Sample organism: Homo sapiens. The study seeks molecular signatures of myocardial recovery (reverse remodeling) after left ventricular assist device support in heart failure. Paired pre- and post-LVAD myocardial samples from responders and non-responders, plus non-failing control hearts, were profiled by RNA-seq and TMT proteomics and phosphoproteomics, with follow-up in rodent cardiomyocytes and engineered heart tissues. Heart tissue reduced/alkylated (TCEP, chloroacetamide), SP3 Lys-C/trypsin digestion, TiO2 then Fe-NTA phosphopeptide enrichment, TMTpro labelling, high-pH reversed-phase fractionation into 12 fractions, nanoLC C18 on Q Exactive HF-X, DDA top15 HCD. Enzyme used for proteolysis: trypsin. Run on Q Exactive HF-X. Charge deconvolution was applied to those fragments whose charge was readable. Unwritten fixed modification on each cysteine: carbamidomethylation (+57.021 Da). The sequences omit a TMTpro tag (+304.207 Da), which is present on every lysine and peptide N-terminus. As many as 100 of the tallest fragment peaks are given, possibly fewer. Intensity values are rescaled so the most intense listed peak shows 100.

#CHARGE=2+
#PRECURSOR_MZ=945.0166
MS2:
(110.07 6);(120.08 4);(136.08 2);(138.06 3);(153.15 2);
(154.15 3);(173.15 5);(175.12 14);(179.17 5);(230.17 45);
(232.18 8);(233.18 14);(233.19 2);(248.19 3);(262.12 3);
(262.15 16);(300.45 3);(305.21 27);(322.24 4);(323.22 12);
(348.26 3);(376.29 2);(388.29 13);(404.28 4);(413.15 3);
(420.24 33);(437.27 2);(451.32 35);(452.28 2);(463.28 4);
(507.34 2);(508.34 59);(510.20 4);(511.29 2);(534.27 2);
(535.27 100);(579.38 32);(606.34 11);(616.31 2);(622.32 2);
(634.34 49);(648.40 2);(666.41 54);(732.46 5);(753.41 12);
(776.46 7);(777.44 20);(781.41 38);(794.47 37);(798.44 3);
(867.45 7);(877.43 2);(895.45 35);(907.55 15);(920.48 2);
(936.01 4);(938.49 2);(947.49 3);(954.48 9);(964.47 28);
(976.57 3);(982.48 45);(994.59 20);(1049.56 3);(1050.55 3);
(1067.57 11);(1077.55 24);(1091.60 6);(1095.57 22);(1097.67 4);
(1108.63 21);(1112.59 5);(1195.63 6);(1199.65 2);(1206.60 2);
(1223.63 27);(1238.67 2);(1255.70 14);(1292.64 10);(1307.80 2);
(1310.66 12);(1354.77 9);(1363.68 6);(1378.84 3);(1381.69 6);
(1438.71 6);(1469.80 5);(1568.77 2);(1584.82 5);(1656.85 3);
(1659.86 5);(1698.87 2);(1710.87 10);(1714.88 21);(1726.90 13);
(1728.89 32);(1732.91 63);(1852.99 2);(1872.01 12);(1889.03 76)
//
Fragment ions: y1 +K (451.32), y2 +G (508.34), y3 +A (579.38), y4 +S (666.41), y5 +Q (794.47), y6 +I (907.55), y7 +S (994.59), y8 +N (1108.63), y9 +F (1255.70), y10 +V (1354.77), y11 +D (1469.80), b1 +D (420.24), b2 +D (535.27), b3 +V (634.34), b4 +F (781.41), b5 +N (895.45), b6 +S (982.48), b7 +I (1095.57), b8 +Q (1223.63), b9 +S (1310.66), b10 +A (1381.69), b11 +G (1438.71), y4-H2O (648.40), y5-H2O (776.46), y5-NH3 (777.44), y7-H2O (976.57), y8-NH3 (1091.60), y9-NH3 (1238.67), b5-H2O (877.43), b6-H2O (964.47), b7-H2O (1077.55), b8-NH3 (1206.60), b9-H2O (1292.64), b10-H2O (1363.68), a3 (606.34), a4 (753.41), a5 (867.45), a6 (954.48), a7 (1067.57), a8 (1195.63), p-H2O++ (936.01), p (1889.03), internal FN (262.12), imm. F (120.08), tag ion (305.21)
Best candidate: DDVFNSIQSAGK
Reliability: 0.99
Lower-ranked matches: nothing close
PTMs: only the fixed ones
Elemental formula: C70[13C]14H135N17[15N]4O27
Calculated monoisotopic mass: 1888.0187 Da
Precursor error: -0.0 ppm
Backbone bonds with an ion: 11 of 11
Source protein: Xin actin-binding repeat-containing protein 2 (XIRP2, A4UGR9)
Species: Homo sapiens
Measured neutral mass: 1888.019 Da